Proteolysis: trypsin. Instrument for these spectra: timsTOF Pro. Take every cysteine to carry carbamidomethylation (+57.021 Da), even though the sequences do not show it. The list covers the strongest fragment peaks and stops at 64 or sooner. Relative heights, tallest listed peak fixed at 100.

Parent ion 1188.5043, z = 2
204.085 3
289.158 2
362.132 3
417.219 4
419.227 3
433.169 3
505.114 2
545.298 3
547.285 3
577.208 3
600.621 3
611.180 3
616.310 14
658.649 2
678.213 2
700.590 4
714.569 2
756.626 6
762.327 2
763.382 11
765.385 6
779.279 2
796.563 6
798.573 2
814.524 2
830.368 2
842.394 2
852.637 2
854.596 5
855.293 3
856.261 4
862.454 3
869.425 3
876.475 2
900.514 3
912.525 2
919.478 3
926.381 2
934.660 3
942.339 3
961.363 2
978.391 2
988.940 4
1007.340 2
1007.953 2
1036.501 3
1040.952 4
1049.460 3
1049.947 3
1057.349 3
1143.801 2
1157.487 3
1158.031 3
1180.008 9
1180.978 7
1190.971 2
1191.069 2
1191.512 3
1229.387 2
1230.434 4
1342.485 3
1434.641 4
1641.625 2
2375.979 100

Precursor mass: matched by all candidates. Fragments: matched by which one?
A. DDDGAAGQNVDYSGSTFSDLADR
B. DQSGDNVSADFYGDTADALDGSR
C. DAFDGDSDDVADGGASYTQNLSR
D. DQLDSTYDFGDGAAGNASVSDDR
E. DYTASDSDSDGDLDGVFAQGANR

DYTASDSDSDGDLDGVFAQGANR, choice E.

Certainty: 90%
Annotated peaks:
- y2, 289.158
- b3-H2O, 362.132
- y4, 417.219
- b4-H2O, 433.169
- y6, 616.310
- y7, 763.382
- b8, 855.293
- y8, 862.454
- y9, 919.478
- b9, 942.339
- y21-NH3++, 1040.952
- y21++, 1049.460
- b10, 1057.349
- b12, 1229.387
- b13, 1342.485
- y14, 1434.641
- p, 2375.979